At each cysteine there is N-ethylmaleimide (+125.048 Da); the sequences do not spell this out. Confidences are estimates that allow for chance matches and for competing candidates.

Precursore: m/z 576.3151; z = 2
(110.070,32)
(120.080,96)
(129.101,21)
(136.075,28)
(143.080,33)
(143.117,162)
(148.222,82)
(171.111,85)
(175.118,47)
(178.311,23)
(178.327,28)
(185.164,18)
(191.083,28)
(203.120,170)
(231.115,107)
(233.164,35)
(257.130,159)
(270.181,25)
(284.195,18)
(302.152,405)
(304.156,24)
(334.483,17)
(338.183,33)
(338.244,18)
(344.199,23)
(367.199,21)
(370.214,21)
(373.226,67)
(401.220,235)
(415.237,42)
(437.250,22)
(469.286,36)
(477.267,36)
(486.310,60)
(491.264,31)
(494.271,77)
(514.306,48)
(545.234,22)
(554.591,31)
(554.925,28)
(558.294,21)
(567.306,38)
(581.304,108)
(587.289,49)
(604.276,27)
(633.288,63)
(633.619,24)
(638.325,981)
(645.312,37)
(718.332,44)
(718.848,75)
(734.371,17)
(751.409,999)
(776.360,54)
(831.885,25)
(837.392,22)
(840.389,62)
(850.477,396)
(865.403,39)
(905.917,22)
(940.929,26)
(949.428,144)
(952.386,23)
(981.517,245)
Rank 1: GIMVLGSGVYR
Chance of being right: 0.99
Mods: none | Formula: C51H86N14O14S | Share of listed intensity explained: 73% | Residues whose order the peaks leave open: G1-I2
Identified fragments:
m/z 136.075: Imm-Y
m/z 143.117: a2
m/z 171.111: b2
m/z 175.118: y1
m/z 203.120: internal MV-CO
m/z 231.115: internal MV
m/z 270.181: internal VLG
m/z 302.152: b3
m/z 338.183: y2
m/z 344.199: internal IMV
m/z 367.199: y7-H2O 2+
m/z 373.226: a4
m/z 401.220: b4
m/z 437.250: y3
m/z 486.310: a5
m/z 491.264: y9 2+
m/z 494.271: y4
m/z 514.306: b5
m/z 567.306: prec-H2O 2+
m/z 581.304: y5
m/z 638.325: y6
m/z 751.409: y7
m/z 850.477: y8
m/z 981.517: y9

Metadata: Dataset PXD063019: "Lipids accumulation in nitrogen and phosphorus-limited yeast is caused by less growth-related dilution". Organisms in this study: Yarrowia lipolytica and Rhodotorula toruloides. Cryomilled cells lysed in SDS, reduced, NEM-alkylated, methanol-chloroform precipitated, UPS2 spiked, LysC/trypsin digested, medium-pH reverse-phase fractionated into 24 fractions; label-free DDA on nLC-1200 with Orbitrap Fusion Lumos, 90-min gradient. Enzyme: trypsin. Note that fragmentation was by HCD.